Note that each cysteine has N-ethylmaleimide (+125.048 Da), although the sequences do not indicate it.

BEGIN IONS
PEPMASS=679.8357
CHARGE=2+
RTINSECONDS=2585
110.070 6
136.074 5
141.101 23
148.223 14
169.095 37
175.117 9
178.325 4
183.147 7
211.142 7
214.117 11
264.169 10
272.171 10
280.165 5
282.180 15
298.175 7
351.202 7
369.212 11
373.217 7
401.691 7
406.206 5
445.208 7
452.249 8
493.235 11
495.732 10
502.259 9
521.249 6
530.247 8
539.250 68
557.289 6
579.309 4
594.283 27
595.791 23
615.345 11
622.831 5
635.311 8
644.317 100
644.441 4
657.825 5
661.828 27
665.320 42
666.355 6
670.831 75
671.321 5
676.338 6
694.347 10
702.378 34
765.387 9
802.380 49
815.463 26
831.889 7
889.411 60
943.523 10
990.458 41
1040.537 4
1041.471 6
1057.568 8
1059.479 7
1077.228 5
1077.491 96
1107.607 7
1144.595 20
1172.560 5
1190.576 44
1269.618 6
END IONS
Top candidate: APISTSHATSSGSR, 99%
Formula: C54H91N19O22; Calculated mass: 1357.6586 Da; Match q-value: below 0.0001; Order not fixed by the main ion series: S11-S13
Matched peaks:
110.070 → immonium H
141.101 → a2
169.095 → b2
175.117 → y1
183.147 → internal PI-CO
211.142 → internal PI
264.169 → b3-H2O
280.165 → internal PIS-H2O
282.180 → b3
298.175 → internal PIS
351.202 → b4-H2O
369.212 → b4
401.691 → y8++
406.206 → y4
445.208 → y9++
452.249 → b5-H2O
493.235 → y5
495.732 → y10++
530.247 → y11-H2O++
539.250 → y11++
557.289 → b6
594.283 → y6
595.791 → y12++
635.311 → y13-H2O++
644.317 → y13++
665.320 → y7
666.355 → a7
670.831 → precursor-H2O++
671.321 → precursor-NH3++
676.338 → b7-H2O
694.347 → b7
765.387 → b8
802.380 → y8
889.411 → y9
990.458 → y10
1059.479 → y11-H2O
1077.491 → y11
1172.560 → y12-H2O
1190.576 → y12
1269.618 → y13-H2O

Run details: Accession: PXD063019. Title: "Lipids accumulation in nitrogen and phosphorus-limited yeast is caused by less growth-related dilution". Species listed for the study: Yarrowia lipolytica and Rhodotorula toruloides. Experimental condition: strain: IFO0880; material: cells; method: label-free data-dependent acquisition, Orbitrap Fusion Lumos. Digestion: trypsin. Fragmentation | HCD.